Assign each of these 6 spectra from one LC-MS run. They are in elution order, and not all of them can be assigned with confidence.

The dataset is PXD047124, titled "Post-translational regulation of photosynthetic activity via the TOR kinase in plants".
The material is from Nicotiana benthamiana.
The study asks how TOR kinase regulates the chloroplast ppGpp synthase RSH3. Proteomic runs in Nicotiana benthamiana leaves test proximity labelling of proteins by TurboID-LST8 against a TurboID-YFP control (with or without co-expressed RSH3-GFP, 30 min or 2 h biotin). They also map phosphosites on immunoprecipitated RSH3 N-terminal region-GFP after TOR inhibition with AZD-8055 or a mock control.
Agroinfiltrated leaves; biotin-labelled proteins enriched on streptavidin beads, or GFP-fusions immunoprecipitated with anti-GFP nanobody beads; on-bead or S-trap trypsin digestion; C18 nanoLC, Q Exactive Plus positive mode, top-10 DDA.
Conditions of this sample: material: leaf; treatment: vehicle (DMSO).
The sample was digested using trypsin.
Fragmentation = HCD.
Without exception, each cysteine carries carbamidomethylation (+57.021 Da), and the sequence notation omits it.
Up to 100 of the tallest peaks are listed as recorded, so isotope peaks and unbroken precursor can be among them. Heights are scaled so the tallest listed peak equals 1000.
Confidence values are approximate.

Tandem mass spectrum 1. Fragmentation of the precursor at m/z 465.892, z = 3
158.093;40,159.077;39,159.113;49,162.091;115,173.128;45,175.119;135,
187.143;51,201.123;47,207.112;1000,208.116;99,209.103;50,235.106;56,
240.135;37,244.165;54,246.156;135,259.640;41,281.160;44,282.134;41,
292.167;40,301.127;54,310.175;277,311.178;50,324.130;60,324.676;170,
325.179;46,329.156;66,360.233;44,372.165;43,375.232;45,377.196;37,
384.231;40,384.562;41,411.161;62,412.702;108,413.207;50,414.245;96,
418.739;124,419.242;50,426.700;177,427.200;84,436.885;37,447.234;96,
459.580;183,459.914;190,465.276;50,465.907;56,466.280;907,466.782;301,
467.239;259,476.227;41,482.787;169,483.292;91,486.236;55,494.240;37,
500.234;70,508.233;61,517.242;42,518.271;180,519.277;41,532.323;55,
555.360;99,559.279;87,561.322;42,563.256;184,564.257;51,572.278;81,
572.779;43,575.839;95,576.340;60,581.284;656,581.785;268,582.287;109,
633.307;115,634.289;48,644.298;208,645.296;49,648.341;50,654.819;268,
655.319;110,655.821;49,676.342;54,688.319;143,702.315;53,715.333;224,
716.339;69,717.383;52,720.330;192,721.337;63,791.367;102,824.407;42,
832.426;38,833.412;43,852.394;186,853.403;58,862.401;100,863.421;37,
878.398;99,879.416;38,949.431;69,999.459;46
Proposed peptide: SFGRDISDAHYK
Assignment confidence: confident, 99%
Fragment annotation: internal-IS-28 = 173.128 | internal-IS = 201.123 | a2 = 207.112 | a2 M+1 = 208.116 | internal-AH = 209.103 | b2 = 235.106 | y4^2 = 259.640 | b5^2 = 282.134 | y2-18 = 292.167 | internal-HY = 301.127 | y2 = 310.175 | y2 M+1 = 311.178 | internal-DAH = 324.130 | internal-GRD = 329.156 | internal-AHY = 372.165 | internal-SDAH = 411.161 | y11^3 = 436.885 | y3 = 447.234 | internal-FGRD = 476.227 | y4 = 518.271 | y4 M+1 = 519.277 | b5 = 563.256 | b5 M+1 = 564.257 | y10-18^2 = 572.278 | y10-18^2 M+1 = 572.779 | y10^2 = 581.284 | y10^2 M+1 = 581.785 | y10^2 M+2 = 582.287 | a6 = 648.341 | y11^2 = 654.819 | y11^2 M+1 = 655.319 | y11^2 M+2 = 655.821 | b6 = 676.342 | y6-18 = 702.315 | y6 = 720.330 | y6 M+1 = 721.337 | y7 = 833.412 | b8 = 878.398 | b9 = 949.431

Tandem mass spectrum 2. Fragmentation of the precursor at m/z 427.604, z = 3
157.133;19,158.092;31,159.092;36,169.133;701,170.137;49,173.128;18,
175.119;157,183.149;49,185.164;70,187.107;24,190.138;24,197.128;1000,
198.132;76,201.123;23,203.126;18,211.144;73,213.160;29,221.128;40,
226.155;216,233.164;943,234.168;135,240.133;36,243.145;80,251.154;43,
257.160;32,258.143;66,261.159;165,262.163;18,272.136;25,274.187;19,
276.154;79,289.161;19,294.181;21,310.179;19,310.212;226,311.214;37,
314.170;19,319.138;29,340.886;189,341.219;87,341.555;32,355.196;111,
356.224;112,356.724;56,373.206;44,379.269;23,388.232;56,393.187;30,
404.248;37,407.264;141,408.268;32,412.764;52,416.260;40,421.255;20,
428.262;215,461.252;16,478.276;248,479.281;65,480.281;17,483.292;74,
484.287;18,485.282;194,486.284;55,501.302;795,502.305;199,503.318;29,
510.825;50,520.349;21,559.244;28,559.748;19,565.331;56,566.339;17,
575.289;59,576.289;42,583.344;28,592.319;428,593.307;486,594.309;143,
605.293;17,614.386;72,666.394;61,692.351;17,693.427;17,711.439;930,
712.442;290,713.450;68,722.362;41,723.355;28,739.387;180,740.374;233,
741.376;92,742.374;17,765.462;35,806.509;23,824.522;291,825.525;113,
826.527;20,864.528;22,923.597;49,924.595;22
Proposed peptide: LFPVIPLPKEK
Assignment confidence: confident, 99%
Fragment annotation: a2 = 233.164 | a2 M+1 = 234.168 | y4^2 = 251.154 | y2-18 = 258.143 | b2 = 261.159 | b2 M+1 = 262.163 | y2 = 276.154 | internal-PVI = 310.212 | internal-PVI M+1 = 311.214 | y9^3 = 340.886 | y9^3 M+1 = 341.219 | y9^3 M+2 = 341.555 | internal-PKE = 355.196 | y6^2 = 356.224 | y6^2 M+1 = 356.724 | y3 = 404.248 | internal-PVIP = 407.264 | internal-PVIP M+1 = 408.268 | y7^2 = 412.764 | y4-18 = 483.292 | y4 = 501.302 | y4 M+1 = 502.305 | y9^2 = 510.825 | internal-PVIPL = 520.349 | internal-PLPKE = 565.331 | internal-PLPKE M+1 = 566.339 | y5 = 614.386 | y6-18 = 693.427 | y6 = 711.439 | y6 M+1 = 712.442 | y6 M+2 = 713.450 | y7-18 = 806.509 | y7 = 824.522 | y7 M+1 = 825.525 | y7 M+2 = 826.527 | y8 = 923.597 | y8 M+1 = 924.595

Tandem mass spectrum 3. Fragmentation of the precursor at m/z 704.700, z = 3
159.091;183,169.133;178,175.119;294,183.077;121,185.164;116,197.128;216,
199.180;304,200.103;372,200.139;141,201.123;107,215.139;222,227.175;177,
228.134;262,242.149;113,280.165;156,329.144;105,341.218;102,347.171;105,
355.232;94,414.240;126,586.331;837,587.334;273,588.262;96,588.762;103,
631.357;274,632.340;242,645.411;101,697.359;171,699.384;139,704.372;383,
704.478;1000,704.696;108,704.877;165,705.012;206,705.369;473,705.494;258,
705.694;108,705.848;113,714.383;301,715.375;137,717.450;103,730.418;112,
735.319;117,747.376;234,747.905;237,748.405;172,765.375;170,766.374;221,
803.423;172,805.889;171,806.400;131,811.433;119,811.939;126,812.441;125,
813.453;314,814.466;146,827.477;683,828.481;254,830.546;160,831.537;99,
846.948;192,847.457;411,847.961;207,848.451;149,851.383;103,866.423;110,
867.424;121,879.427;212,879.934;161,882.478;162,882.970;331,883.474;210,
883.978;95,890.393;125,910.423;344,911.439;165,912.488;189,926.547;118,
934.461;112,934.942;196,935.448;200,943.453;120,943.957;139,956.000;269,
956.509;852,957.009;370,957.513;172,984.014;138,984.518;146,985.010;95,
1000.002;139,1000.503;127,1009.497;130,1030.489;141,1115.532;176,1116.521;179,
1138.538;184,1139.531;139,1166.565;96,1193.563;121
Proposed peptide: ILQFWGTKEVYDQDTIR
Assignment confidence: confident, 99%
Fragment annotation: imm(W) = 159.091 | y1 = 175.119 | a2 = 199.180 | b2 = 227.175 | b3 = 355.232 | y5 = 632.340 | prec^3 = 704.696 | y6 = 747.376 | y13^2 = 805.889 | y14^2 = 879.427 | y14^2 M+1 = 879.934 | y7 = 910.423 | y15-18^2 = 934.461 | y15-17^2 = 934.942 | y15-17^2 M+1 = 935.448 | y15^2 = 943.453 | y15^2 M+1 = 943.957 | y16^2 = 1000.002 | y16^2 M+1 = 1000.503 | y8 = 1009.497 | y9 = 1138.538

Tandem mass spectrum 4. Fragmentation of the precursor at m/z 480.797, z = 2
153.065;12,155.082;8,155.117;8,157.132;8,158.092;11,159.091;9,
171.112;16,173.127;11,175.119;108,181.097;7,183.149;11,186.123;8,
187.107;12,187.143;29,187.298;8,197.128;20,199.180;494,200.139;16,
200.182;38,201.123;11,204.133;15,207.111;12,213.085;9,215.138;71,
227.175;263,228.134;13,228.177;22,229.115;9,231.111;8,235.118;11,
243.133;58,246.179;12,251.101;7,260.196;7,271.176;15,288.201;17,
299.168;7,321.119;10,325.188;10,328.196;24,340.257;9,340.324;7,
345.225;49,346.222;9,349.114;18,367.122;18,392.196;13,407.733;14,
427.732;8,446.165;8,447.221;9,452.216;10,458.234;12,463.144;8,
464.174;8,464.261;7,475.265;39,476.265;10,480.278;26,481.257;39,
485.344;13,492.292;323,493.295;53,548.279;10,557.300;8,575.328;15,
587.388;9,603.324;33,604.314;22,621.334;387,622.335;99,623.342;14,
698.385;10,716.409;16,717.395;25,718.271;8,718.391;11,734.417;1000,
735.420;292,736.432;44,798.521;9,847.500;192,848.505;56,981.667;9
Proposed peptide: ILLEFGLR
Assignment confidence: leaning, 70%
Other contenders: LLLEFGLR, doubtful, 30%
I/L variants: identical fragment masses.
Fragment annotation (first sequence): y1-17 = 158.092 | internal-GL = 171.112 | y1 = 175.119 | a2 = 199.180 | a2 M+1 = 200.182 | internal-LE-28 = 215.138 | b2 = 227.175 | b2 M+1 = 228.177 | internal-LE = 243.133 | y2-17 = 271.176 | y2 = 288.201 | y3-17 = 328.196 | b3 = 340.257 | y3 = 345.225 | internal-LEFG = 447.221 | y4-17 = 475.265 | y4-17 M+1 = 476.265 | y4 = 492.292 | y4 M+1 = 493.295 | y5-18 = 603.324 | y5 = 621.334 | y5 M+1 = 622.335 | y5 M+2 = 623.342 | y6-18 = 716.409 | y6-17 = 717.395 | y6-17 M+1 = 718.391 | y6 = 734.417 | y6 M+1 = 735.420 | y7 = 847.500 | y7 M+1 = 848.505

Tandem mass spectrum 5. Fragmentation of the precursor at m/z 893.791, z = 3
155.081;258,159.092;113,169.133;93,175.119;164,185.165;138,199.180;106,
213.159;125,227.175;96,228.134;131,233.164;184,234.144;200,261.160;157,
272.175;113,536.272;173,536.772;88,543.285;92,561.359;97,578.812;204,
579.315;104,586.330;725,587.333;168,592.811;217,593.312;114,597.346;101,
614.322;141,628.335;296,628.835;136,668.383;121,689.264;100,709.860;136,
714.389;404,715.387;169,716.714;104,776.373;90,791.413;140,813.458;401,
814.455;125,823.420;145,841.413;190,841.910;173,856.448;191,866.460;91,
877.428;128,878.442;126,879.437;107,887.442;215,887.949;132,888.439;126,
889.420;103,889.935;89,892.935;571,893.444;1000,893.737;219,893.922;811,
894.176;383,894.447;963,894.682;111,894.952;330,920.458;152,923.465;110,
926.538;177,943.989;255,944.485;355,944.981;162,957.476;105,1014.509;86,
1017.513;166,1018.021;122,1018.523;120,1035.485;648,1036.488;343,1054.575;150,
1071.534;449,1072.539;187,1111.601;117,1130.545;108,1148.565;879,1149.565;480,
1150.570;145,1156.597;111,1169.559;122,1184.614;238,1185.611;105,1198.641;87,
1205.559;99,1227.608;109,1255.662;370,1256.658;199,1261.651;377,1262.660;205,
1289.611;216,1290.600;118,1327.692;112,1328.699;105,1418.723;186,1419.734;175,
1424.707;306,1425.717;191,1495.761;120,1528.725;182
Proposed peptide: VGRNVAAGMTGGLAYILDEDDTLISK
Assignment confidence: confident, 99%
Fragment annotation: internal-GGL = 228.134 | y2 = 234.144 | y5-18^2 = 272.175 | b12^2 = 536.272 | b12^2 M+1 = 536.772 | y5 = 561.359 | b13^2 = 592.811 | b13^2 M+1 = 593.312 | b6 = 597.346 | b14^2 = 628.335 | b14^2 M+1 = 628.835 | b7 = 668.383 | b15^2 = 709.860 | y7 = 791.413 | b9 = 856.448 | y8 = 920.458 | b10 = 957.476 | b11 = 1014.509 | y9 = 1035.485 | y9 M+1 = 1036.488 | b12 = 1071.534 | b12 M+1 = 1072.539 | y10-18 = 1130.545 | y10 = 1148.565 | y10 M+1 = 1149.565 | y10 M+2 = 1150.570 | b13 = 1184.614 | b13 M+1 = 1185.611 | b14 = 1255.662 | b14 M+1 = 1256.658 | y11 = 1261.651 | y11 M+1 = 1262.660 | b15 = 1418.723 | b15 M+1 = 1419.734 | y12 = 1424.707 | y12 M+1 = 1425.717 | y13 = 1495.761

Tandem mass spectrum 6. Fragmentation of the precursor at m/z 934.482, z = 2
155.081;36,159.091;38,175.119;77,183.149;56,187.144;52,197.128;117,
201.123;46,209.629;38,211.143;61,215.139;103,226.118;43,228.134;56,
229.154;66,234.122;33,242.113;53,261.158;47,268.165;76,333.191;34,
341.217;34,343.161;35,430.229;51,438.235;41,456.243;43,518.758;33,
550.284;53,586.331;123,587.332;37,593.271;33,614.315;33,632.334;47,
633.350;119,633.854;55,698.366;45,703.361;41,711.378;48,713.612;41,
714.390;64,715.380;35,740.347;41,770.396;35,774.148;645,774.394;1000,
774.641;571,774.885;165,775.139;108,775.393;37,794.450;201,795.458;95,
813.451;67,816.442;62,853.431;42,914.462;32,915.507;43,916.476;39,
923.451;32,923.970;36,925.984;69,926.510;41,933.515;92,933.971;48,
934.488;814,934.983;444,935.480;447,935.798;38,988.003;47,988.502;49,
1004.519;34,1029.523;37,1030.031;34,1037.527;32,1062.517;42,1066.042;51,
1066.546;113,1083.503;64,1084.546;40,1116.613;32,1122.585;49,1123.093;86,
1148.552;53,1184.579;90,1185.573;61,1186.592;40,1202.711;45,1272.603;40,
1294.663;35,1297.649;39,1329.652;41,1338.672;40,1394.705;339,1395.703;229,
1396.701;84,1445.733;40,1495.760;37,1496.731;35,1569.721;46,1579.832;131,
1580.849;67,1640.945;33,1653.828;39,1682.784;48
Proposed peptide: LTASTPLTTELFMEWK
Assignment confidence: confident, 99%
Fragment annotation: imm(W) = 159.091 | a2 = 187.144 | b2-18 = 197.128 | b2 = 215.139 | b3-18 = 268.165 | y2 = 333.191 | b5-18 = 456.243 | y4 = 593.271 | y5 = 740.347 | y6 = 853.431 | y8 = 1083.503 | y9 = 1184.579 | y9 M+1 = 1185.573 | y10 = 1297.649 | y11 = 1394.705 | y11 M+1 = 1395.703 | y11 M+2 = 1396.701 | y12 = 1495.760 | y14 = 1653.828